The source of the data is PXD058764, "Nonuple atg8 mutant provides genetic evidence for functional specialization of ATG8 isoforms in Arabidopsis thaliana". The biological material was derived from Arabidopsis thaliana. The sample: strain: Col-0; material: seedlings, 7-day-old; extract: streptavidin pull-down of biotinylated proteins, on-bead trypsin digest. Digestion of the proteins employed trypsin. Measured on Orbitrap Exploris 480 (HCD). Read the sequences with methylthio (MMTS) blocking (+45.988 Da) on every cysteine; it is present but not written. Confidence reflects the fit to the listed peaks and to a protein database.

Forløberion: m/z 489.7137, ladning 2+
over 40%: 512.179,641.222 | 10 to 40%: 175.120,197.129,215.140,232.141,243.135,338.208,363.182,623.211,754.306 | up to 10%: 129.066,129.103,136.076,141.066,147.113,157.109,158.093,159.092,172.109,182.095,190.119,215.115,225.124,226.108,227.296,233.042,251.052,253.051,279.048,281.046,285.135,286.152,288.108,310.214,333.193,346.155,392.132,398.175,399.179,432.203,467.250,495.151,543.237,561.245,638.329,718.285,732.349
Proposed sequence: [Glu->pyro-Glu]-ELLECMGR [medium]
Precursor neutral mass: 977.413 Da
Annotation:
mz,ion
157.109,y_1-H2O
158.093,y_1-NH3
175.120,y_1
197.129,a_2
215.115,y_2-NH3
215.140,internal LE-CO
225.124,b_2
232.141,y_2
243.135,internal LE
251.052,internal EC-CO
253.051,internal CM-CO
279.048,internal EC
281.046,internal CM
310.214,a_3
338.208,b_3
346.155,y_3-NH3
363.182,y_3
392.132,internal LEC
467.250,b_4
495.151,y_4-NH3
512.179,y_4
623.211,y_5-H2O
641.222,y_5
754.306,y_6